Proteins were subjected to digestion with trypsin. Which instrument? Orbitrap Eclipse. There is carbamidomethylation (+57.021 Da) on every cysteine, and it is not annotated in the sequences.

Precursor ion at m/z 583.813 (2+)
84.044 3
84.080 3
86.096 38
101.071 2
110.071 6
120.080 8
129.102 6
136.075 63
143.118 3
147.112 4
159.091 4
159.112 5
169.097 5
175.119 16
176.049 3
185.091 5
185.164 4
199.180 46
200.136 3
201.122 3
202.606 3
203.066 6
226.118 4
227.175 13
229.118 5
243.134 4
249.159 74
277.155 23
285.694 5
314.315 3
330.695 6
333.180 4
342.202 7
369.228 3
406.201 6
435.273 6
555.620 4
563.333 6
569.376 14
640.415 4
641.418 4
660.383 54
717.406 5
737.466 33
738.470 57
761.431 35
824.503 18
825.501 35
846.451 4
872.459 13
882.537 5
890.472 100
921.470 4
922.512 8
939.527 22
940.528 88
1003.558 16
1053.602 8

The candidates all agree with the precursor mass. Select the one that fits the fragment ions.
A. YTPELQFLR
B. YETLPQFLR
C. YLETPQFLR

YLETPQFLR, labeled C.

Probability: 99%
Peaks accounted for:
  890.472 y7+
  249.159 a2+
  136.075 immonium Y
  660.383 y5+
  86.096 immonium L/I
  761.431 y6+
  277.155 b2+
  175.119 y1+
  1003.558 y8+
  872.459 y7-H2O+
  120.080 immonium F
  330.695 y5++
  406.201 b3+
  563.333 y4+
  435.273 y3+
  243.134 internal LE
  226.118 internal PQ
  84.044 immonium E-H2O
  101.071 immonium Q
Further peaks fit a co-eluting peptide: LLDSPAPLAIR, 2+, precursor 583.35. Ions: b2+ 227.175, b3+ 342.202, y5+ 569.376, y6+ 640.415, y7+ 737.466, y8+ 824.503, y9+ 939.527